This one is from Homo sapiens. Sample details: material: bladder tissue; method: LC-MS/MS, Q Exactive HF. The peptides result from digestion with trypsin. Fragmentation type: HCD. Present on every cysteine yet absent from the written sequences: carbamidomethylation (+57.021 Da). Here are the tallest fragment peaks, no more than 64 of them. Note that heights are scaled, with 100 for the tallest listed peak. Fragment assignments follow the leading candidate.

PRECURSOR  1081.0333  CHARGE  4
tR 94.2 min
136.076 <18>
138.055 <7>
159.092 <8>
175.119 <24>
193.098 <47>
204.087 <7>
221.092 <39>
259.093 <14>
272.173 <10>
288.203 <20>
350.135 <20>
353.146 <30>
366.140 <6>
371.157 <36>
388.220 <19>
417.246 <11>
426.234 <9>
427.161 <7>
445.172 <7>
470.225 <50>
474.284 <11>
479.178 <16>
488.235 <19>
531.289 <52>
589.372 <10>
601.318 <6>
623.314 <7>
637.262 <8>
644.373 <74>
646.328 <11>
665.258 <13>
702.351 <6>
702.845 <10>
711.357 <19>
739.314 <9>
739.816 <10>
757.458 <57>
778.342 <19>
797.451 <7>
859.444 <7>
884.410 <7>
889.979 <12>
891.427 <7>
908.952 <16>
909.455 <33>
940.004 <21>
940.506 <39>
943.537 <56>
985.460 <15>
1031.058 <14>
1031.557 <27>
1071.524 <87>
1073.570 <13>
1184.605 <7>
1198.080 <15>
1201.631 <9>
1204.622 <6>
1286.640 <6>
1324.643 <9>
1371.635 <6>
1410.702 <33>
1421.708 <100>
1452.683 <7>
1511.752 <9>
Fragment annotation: imm(Y) (136.076) | imm(W) (159.092) | y1 (175.119) | b2-H2O (193.098) | int. GY (221.092) | int. EE (259.093) | y2 (288.203) | int. GYE (350.135) | int. PSEG (371.157) | y3 (417.246) | int. EEW-H2O (427.161) | int. EEW (445.172) | int. GYEE (479.178) | y4 (531.289) | y9++ (601.318) | y5 (644.373) | y11-H2O++ (702.351) | y11-NH3++ (702.845) | y11++ (711.357) | y6 (757.458) | y7 (943.537) | y9-NH3 (1184.605) | y9 (1201.631) | y11 (1421.708)
Suggested sequence: [Acetyl]-PAFMPSEGKMVSDIAGAWQRLEQAEKGYEEWLLNEIR, probability 0.90
Chemical formula: C193H294N50O59S2
Calculated monoisotopic mass: 4320.0984 Da
Precursor mass error: +1.3 ppm
Matched intensity: 50%
Backbone bonds with an ion: 9 of 36
Organism: Homo sapiens
Observed mass: 4320.104 Da